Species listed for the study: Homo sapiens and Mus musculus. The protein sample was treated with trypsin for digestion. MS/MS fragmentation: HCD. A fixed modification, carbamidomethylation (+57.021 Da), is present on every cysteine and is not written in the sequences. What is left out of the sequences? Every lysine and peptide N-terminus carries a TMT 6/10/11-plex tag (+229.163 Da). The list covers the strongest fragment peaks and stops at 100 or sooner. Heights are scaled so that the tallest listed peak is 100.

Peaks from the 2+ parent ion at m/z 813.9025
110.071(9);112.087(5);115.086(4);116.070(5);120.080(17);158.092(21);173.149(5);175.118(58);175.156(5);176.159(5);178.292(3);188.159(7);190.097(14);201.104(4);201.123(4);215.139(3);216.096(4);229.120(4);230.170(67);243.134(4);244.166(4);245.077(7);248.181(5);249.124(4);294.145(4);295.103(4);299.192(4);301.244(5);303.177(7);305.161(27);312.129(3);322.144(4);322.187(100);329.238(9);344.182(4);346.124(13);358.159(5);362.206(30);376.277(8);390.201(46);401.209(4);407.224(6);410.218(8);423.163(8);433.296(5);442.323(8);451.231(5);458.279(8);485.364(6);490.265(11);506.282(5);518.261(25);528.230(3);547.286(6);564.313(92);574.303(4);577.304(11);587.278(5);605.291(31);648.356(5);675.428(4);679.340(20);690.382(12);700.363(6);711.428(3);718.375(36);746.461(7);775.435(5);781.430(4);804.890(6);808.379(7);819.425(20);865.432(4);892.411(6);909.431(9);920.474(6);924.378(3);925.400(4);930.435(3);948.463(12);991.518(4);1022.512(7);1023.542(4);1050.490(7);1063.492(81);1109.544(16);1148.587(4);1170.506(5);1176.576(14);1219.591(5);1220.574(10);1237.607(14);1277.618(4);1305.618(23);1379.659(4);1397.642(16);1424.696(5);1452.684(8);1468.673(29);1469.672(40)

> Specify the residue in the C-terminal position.
The residue is arginine (R).

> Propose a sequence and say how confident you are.
CQSLTEDLEFR
Certainty: very high

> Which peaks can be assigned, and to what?
Imm-R-NH3 112.087
Imm-F 120.080
y1-NH3 158.092
y1 175.118
int. SL 201.123
int. LT 215.139
int. QS 216.096
int. DL 229.120
intact tag 230.170
int. LE 243.134
int. ED 245.077
y2-NH3 305.161
y2 322.187
int. LTE 344.182
int. TED 346.124
int. EDL 358.159
a1 362.206
b1 390.201
y3 451.231
a2 490.265
b2 518.261
y4-NH3 547.286
y4 564.313
b3-H2O 587.278
b3 605.291
y5 679.340
a4 690.382
b4-H2O 700.363
b4 718.375
precursor-H2O++ 804.890
y6 808.379
b5 819.425
y7-NH3 892.411
y7 909.431
a6 920.474
b6 948.463
y8 1022.512
b7 1063.492
y9 1109.544
a8 1148.587
b8 1176.576
y10-H2O 1219.591
y10-NH3 1220.574
y10 1237.607
a9 1277.618
b9 1305.618
a10 1424.696
b10 1452.684

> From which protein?
Lamin-B1 (LMNB1, P20700, Homo sapiens), residues 198 to 208; the same sequence is also encoded elsewhere (other genes: 1).